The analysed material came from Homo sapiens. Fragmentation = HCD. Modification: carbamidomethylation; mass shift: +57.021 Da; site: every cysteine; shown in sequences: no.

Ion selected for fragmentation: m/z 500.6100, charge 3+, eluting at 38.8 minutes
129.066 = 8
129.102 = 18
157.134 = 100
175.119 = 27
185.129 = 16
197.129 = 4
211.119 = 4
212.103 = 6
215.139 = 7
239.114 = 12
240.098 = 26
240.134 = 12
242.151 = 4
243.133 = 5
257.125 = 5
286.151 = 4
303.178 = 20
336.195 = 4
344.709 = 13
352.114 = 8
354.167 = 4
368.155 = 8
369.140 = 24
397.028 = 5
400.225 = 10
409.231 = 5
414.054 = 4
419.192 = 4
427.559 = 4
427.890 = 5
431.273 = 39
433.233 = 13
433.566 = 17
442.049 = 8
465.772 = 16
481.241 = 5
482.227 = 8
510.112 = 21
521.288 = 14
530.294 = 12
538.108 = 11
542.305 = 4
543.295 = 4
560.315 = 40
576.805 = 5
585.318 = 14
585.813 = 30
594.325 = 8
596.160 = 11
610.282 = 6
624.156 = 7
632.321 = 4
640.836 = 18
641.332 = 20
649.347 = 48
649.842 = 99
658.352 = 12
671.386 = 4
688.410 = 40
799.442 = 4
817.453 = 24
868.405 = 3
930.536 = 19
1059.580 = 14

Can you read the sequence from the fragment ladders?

For precursor m/z 500.6100 and charge 3+: neutral mass 1498.808 Da.

Series: y; read from: C-terminus; start: water plus a proton (19.018):
y1 175.119: +156.101 = R
y2 303.178: +128.059 = Q
y3 431.273: +128.095 = K
y4 560.315: +129.042 = E
y5 688.410: +128.095 = K
y6 817.453: +129.043 = E
y7 930.536: +113.083 = L/I
y8 1059.580: +129.044 = E
Mass difference, last y ion to MH+: 440.24 = an unassigned stretch

From these steps alone: {440.24}ELEKEKQR. Any L could be I.

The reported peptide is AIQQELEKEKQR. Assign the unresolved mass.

440.24 Da is AIQQ, whose residues add up to 440.238.
The peptide's calculated mass is 1498.810 Da.

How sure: confident, 99%
Peak labels: 157.134 [a2] | 175.119 [y1] | 185.129 [b2] | 215.139 [int EL-CO] | 242.151 [int IQ] | 243.133 [int EL] | 257.125 [int QQ] | 286.151 [y2-NH3] | 303.178 [y2] | 336.195 [y5-NH3++] | 344.709 [y5++] | 400.225 [y6-H2O++] | 409.231 [y6++] | 431.273 [y3] | 465.772 [y7++] | 521.288 [y8-H2O++] | 530.294 [y8++] | 542.305 [y4-H2O] | 543.295 [y4-NH3] | 560.315 [y4] | 585.318 [y9-H2O++] | 585.813 [y9-NH3++] | 594.325 [y9++] | 649.347 [y10-H2O++] | 649.842 [y10-NH3++] | 658.352 [y10++] | 671.386 [y5-NH3] | 688.410 [y5] | 799.442 [y6-H2O] | 817.453 [y6] | 930.536 [y7] | 1059.580 [y8]